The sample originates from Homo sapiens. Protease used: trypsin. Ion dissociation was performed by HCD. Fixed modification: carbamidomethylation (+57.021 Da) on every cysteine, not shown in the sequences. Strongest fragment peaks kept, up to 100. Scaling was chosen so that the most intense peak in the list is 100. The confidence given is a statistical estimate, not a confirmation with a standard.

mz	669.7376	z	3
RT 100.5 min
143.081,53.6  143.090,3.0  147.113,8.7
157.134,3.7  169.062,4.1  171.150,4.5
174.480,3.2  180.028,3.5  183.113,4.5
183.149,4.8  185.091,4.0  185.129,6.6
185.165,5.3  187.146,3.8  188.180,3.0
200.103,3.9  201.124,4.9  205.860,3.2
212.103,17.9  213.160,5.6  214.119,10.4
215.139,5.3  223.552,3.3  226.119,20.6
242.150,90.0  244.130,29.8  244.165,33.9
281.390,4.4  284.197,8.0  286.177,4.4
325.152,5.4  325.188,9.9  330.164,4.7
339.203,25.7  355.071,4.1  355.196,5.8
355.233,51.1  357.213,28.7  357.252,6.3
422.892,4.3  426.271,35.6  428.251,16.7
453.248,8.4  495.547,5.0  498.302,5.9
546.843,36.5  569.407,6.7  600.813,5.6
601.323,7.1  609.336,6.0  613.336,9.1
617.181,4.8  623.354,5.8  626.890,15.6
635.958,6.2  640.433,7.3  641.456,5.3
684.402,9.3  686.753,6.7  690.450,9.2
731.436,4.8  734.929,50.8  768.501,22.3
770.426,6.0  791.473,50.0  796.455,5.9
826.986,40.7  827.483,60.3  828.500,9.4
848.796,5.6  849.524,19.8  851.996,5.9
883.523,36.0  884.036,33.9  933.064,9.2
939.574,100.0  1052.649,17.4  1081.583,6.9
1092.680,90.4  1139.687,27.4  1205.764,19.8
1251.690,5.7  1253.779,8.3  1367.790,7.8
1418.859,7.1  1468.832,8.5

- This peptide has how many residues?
  Residues: 19.

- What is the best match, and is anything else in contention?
  (carb)-VVLAITDLSLPLGRQVAAK
Conf.: 0.99

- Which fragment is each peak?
  b1 143.081, y1 147.113, internal LA-CO 157.134, internal LA 185.129, internal VL-CO 185.165, internal IT-CO 187.146, y2-NH3 201.124, internal VL 213.160, internal IT 215.139, b2 242.150, internal VLA 284.197, internal AIT 286.177, internal ITD 330.164, b3 355.233, b4 426.271, y12 2+ 626.890, y13 2+ 684.402, y14 2+ 734.929, y15 2+ 791.473, y16 2+ 826.986, y16 2+ isotope 827.483, y17 2+ 883.523, y18 2+ 933.064, y9 939.574, y10 1052.649, y11 1139.687, y13 1367.790, y14 1468.832

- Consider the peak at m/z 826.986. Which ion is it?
  Peak at m/z 826.986, assigned y16 2+: the last 16 residues (AITDLSLPLGRQVAAK), charge 2+.

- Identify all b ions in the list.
  b1, b2, b3 and b4.

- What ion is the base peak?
  mz=939.574; ion=y9; description=the last 9 residues (PLGRQVAAK), charge 1+